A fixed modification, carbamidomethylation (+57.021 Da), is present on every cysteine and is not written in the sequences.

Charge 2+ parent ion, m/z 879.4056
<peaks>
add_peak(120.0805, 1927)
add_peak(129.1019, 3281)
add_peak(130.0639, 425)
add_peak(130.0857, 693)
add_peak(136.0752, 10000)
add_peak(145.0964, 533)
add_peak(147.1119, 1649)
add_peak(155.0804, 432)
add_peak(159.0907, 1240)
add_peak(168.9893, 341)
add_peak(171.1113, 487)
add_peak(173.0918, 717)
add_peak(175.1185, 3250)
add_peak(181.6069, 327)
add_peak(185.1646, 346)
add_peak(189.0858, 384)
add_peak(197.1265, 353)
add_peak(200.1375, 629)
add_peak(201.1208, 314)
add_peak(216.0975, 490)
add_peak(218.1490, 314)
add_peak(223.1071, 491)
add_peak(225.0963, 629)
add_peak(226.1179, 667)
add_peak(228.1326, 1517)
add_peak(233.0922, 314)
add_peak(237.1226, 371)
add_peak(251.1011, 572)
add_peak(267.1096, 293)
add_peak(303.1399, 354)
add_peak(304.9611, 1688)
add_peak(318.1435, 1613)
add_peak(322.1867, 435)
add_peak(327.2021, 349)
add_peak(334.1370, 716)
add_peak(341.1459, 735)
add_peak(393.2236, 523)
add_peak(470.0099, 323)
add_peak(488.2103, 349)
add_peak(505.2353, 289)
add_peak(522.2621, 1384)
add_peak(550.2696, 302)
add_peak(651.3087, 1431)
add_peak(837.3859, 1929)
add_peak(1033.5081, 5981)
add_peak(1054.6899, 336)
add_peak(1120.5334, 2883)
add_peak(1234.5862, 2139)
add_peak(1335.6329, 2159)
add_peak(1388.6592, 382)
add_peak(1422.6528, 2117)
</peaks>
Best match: ATYSTNSPVWEEAFR [99%]
Modifications: none; Chemical formula: C79H112N20O26; Calculated mass: 1756.8057 Da; Mass error: -5.1 ppm; Explained intensity: 71%; Cleavages seen: 12 of 14; Protein: Extended synaptotagmin-1 (Esyt1, Q3U7R1); Protein positions: 506-520; Protein's organism: Mus musculus
Assignments: {"Imm-F": 120.0805, "Imm-Y": 136.0752, "a2": 145.0964, "b2-H2O": 155.0804, "Imm-W": 159.0907, "b2": 173.0918, "y1": 175.1185, "int. ST": 189.0858, "int. PV": 197.1265, "int. TN": 216.0975, "int. YS-CO": 223.1071, "int. YS-H2O": 233.0922, "int. YS": 251.1011, "b3-H2O": 318.1435, "y2": 322.1867, "y3": 393.2236, "y4-NH3": 505.2353, "y4": 522.2621, "y5": 651.3087, "y6": 837.3859, "y8": 1033.5081, "y9": 1120.5334, "y10": 1234.5862, "y11": 1335.6329, "y12": 1422.6528}

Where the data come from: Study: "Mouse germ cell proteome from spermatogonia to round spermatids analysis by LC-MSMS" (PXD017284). This one is from Mus musculus. Sample details: material: male germ cells; fraction: fraction 2. Proteolysis was carried out with trypsin. Spectra were acquired by HCD fragmentation; the instrument was Q Exactive HF.